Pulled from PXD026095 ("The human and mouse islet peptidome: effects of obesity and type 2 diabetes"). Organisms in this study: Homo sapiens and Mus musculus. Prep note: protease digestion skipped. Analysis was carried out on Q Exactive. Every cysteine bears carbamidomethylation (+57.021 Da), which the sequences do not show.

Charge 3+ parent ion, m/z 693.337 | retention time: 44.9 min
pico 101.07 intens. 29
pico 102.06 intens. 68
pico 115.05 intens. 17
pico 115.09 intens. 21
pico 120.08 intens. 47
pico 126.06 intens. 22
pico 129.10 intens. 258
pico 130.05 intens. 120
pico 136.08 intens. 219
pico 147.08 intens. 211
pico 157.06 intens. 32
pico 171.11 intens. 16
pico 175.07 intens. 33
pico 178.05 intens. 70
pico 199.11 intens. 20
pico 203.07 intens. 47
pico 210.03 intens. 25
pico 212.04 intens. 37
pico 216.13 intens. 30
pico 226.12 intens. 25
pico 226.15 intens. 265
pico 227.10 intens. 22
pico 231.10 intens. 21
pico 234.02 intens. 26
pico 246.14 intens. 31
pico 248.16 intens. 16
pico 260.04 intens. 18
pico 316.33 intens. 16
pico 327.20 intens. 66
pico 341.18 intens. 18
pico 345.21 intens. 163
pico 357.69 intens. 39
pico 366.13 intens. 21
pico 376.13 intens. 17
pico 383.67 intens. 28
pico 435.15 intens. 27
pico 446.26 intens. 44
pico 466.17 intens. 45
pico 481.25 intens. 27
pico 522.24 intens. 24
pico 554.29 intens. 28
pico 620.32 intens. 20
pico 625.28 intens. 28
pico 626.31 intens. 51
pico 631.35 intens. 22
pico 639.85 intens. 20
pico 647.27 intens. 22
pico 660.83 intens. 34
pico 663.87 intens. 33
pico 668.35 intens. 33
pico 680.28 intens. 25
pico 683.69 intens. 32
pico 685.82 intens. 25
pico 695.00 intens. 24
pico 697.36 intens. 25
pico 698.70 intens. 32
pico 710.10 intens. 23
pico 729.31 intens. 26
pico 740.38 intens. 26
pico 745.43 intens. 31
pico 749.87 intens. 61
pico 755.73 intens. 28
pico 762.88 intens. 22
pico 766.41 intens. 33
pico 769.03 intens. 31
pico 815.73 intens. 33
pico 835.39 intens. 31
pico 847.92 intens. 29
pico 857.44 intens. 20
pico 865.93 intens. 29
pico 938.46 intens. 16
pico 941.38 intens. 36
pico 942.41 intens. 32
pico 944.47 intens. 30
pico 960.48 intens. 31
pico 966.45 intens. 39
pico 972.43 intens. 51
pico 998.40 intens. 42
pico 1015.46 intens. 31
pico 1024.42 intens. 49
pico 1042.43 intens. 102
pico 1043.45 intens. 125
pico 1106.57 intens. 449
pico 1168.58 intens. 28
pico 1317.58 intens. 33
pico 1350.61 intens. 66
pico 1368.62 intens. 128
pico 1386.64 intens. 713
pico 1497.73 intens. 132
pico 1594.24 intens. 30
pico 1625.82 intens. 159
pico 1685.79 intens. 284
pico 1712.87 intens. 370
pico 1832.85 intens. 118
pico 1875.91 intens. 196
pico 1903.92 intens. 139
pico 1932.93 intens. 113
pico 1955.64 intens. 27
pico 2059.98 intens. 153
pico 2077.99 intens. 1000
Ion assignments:
101.07 imm. Q
120.08 imm. F
130.05 y1-NH3
136.08 imm. Y
147.08 y1
175.07 a2
203.07 b2
246.14 y2
366.13 b3
435.15 b4-H2O
740.38 y12-H2O²⁺
847.92 y14-H2O²⁺
938.46 y15²⁺
966.45 b16²⁺
972.43 b8
1042.43 b9-NH3
1106.57 y9
1497.73 y12
1625.82 y13
1685.79 b14
1712.87 y14
1832.85 b15
1875.91 y15
2077.99 p
Rank 1: SDYSKYLDSRRAQDFVQ, 0.99
Explained intensity: 48%; Measured neutral mass: 2076.989 Da; Order not fixed by the main ion series: S1-D2, Y6-D8, S9-D14